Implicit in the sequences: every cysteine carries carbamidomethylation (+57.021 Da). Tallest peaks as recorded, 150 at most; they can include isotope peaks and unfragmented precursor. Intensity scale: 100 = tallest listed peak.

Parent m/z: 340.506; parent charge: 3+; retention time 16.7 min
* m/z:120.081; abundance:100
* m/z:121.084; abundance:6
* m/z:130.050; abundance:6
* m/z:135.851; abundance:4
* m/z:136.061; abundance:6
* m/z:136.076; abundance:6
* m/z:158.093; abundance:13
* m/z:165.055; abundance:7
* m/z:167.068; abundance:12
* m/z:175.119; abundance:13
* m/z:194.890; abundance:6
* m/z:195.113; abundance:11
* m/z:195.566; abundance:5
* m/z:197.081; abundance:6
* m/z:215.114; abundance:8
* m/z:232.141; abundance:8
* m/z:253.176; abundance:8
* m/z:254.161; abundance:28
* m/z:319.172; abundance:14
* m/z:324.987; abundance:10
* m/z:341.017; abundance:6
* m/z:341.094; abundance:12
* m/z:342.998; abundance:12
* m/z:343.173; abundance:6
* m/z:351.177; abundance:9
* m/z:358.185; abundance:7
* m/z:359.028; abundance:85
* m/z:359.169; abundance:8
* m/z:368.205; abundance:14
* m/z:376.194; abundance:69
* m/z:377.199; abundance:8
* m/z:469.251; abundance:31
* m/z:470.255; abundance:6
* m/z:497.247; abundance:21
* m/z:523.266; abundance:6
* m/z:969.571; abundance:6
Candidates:
1) RPNEFGSGR: very strong, 99%
Formula: C42H66N16O14
Calculated mass: 1018.4944 Da
Cleavages seen: 7 of 8
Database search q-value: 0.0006
Precursor neutral mass: 1018.496 Da
Order not shown by the fragments: R1-P2
Peak labels:
F immonium: 120.081
F immonium isotope: 121.084
y1-NH3: 158.093
y1: 175.119
y2-NH3: 215.114
y2: 232.141
b2: 254.161
y3: 319.172
b6^2: 351.177
y4-H2O: 358.185
y4-NH3: 359.169
b3: 368.205
y4: 376.194
y4 isotope: 377.199
a4: 469.251
a4 isotope: 470.255
b4: 497.247
y5: 523.266

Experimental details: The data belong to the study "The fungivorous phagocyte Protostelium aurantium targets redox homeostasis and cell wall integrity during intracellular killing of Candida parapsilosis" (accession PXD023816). Species listed for the study: Lodderomyces parapsilosis and Planoprotostelium fungivorum. Amoebae sonicated; granule-enriched pellet extracted with 2% acetic acid, concentrated (10 kDa filter), reduced, alkylated, precipitated, trypsin/LysC digested; nano-LC (Acclaim PepMap C18, 50 cm) on Q Exactive HF, positive mode, data-dependent Top15 HCD. Sample details: material: amoeba trophozoite cytoplasmic granules; medium: 2 mM phosphate buffer with Candida parapsilosis as food; extract: 2% acetic acid extract of membrane pellet, 10 kDa concentrated. The protein sample was treated with trypsin for digestion. Measured on Q Exactive HF.